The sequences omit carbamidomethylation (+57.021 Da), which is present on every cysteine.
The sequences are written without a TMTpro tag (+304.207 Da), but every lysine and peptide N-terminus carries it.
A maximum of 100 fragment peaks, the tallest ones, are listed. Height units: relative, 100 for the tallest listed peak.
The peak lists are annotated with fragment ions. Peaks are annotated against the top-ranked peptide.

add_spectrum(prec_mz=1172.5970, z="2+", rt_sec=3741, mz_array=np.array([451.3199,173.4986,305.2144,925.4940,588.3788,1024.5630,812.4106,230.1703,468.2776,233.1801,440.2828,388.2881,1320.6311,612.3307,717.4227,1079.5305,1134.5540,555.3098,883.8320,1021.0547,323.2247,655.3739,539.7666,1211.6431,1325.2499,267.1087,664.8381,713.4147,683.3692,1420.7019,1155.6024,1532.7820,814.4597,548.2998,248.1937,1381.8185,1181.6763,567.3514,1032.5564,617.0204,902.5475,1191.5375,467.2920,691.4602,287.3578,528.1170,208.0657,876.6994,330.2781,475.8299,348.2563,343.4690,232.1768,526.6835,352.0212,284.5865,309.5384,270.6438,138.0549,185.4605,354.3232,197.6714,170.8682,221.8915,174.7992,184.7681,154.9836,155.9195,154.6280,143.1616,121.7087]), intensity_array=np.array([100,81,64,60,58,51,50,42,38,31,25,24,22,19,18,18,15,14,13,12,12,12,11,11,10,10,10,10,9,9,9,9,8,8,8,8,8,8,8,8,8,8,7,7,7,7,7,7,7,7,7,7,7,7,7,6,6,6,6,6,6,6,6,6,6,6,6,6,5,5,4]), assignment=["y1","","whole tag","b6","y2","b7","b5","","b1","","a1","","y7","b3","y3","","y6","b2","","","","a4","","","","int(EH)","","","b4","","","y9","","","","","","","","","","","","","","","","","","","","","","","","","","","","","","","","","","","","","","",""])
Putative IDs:
1. YSGAELVWCQEEHK | 99%
Modified residues: only the fixed ones
Molecular formula: C92[13C]14H160N22[15N]4O31S
Bond coverage: 11 of 13
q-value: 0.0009
Source protein: 2-oxoglutarate dehydrogenase-like, mitochondrial (Ogdhl, D3ZQD3)
Observed mass: 2343.179 Da

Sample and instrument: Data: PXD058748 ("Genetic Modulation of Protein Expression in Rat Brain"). The sample was obtained from Rattus norvegicus. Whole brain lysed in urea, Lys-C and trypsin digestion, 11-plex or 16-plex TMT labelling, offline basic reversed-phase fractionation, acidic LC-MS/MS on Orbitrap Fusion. The sample: material: whole brain. The peptides come from proteins digested with trypsin. Acquired on Orbitrap Fusion with HCD.